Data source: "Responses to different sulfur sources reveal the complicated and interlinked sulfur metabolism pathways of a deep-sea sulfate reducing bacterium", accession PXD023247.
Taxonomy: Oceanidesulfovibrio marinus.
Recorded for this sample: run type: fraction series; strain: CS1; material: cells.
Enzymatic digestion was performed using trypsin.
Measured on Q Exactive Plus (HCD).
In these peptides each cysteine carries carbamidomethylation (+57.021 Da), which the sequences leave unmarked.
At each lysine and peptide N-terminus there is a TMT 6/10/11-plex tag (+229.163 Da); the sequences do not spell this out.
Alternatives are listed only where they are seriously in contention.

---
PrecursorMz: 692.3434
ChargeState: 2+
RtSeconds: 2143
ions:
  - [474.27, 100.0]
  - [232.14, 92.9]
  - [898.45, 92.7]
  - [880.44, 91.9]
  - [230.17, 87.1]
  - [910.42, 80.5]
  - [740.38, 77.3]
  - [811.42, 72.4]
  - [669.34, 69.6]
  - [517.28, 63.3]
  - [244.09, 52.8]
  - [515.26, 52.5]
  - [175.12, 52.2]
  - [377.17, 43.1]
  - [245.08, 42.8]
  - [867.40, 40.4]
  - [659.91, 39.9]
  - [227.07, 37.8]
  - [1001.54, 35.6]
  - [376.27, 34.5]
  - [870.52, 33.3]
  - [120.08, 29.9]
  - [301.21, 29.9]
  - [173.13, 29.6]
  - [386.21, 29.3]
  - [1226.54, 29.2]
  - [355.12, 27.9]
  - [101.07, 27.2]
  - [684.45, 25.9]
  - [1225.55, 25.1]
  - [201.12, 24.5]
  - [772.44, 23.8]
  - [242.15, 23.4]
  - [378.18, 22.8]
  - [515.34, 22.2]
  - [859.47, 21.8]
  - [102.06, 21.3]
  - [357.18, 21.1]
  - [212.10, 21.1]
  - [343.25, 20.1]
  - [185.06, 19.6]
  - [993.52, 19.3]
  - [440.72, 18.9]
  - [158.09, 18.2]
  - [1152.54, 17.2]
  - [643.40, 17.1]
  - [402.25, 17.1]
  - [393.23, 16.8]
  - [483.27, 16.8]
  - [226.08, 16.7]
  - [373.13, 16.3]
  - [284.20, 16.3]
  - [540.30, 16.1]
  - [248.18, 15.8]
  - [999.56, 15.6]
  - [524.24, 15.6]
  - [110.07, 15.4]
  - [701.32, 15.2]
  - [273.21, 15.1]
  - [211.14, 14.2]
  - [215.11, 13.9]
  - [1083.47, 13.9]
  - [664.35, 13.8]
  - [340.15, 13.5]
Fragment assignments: 474.27 = y4, 232.14 = y2, 230.17 = whole tag, 910.42 = b6, 517.28 = b3, 175.12 = y1, 867.40 = y7, 120.08 = Imm-F, 301.21 = b1, 102.06 = Imm-E, 158.09 = y1-NH3, 1152.54 = b8, 402.25 = b2, 273.21 = a1, 215.11 = y2-NH3, 1083.47 = y9, 664.35 = b4
Best candidate: ATDFMDIEGR
Reliability: 0.99
Lower-ranked matches: nothing close
Modifications: only the fixed ones
Theoretical neutral mass: 1382.6703 Da
Precursor error: +1.4 ppm
Matched intensity: 33%
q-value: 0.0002
Precursor neutral mass: 1382.672 Da
Order taken from the database: M5-D6, I7-E8